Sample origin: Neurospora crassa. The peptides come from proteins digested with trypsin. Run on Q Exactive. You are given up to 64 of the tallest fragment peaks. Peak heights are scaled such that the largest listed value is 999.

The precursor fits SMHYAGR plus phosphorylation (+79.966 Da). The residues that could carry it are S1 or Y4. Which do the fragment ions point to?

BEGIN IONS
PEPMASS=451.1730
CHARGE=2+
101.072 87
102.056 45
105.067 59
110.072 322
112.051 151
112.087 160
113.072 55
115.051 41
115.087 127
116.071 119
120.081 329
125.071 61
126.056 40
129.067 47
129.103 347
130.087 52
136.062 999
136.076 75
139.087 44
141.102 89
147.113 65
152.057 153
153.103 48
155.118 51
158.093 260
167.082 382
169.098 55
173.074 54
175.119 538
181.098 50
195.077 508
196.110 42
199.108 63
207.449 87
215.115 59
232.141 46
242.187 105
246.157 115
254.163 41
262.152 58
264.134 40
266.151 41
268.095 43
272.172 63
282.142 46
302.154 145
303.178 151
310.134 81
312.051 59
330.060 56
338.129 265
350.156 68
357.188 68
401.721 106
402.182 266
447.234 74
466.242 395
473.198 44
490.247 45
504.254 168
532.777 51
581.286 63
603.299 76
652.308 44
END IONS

Position of the modification: S1. Written out: S(+79.97)MHYAGR. The observation of y5++ at 302.154, y4 at 466.242 and y5 at 603.299 is consistent with S1 and inconsistent with Y4.

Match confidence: 0.99
Ions assigned:
- 175.12: y1
- 232.14: y2
- 303.18: y3
- 466.24: y4
- 603.30: y5
- 302.15: y5++
- 158.09: y1-NH3
- 215.12: y2-NH3
- 338.13: b3-H3PO4
- 402.18: parent-H3PO4++
- 110.07: imm H
- 112.09: imm R-NH3
- 136.08: imm Y